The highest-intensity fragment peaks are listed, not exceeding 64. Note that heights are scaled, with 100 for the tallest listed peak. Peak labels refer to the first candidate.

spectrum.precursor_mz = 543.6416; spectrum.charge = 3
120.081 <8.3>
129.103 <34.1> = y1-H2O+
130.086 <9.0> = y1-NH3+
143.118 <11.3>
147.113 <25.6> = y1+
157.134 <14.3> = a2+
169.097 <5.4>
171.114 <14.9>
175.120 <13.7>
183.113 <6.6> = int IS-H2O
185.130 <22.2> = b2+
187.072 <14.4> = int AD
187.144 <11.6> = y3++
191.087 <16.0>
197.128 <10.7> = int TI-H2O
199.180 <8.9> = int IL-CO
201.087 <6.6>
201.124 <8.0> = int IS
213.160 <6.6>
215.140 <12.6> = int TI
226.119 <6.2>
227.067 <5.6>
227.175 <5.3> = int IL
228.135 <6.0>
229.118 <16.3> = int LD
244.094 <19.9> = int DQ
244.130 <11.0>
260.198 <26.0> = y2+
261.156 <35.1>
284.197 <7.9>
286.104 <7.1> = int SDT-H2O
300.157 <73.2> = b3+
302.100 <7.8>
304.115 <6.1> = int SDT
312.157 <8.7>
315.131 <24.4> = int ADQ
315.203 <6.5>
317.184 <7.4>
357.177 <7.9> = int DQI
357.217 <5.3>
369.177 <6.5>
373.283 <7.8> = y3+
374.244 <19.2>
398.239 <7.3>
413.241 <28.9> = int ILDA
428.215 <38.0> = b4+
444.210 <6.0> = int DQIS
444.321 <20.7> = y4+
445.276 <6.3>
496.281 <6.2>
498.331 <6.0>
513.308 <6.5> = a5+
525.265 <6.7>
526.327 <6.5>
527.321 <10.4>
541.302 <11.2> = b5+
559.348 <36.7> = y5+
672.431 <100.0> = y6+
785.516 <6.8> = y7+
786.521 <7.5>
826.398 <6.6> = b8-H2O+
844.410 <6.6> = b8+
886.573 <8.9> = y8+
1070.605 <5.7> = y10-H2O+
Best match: IADQISDTILDALLK (confidence 99%)
Mods: none | Chemical formula: C72H125N17O25 | Precursor mass error: -0.2 ppm | Matched intensity: 71% | Protein: S-adenosylmethionine synthase (metK, A0ABY3ZBU8) | Residues: 19-33 | Taxon: Streptomyces rimosus | Precursor neutral mass: 1627.903 Da

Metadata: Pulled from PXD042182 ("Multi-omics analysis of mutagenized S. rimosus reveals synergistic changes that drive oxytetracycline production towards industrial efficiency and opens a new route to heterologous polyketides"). Sample: Streptomyces rimosus subsp. rimosus. Digestion was done with trypsin. The instrument was Q Exactive HF. Charge deconvolution was applied to those fragments whose charge was readable.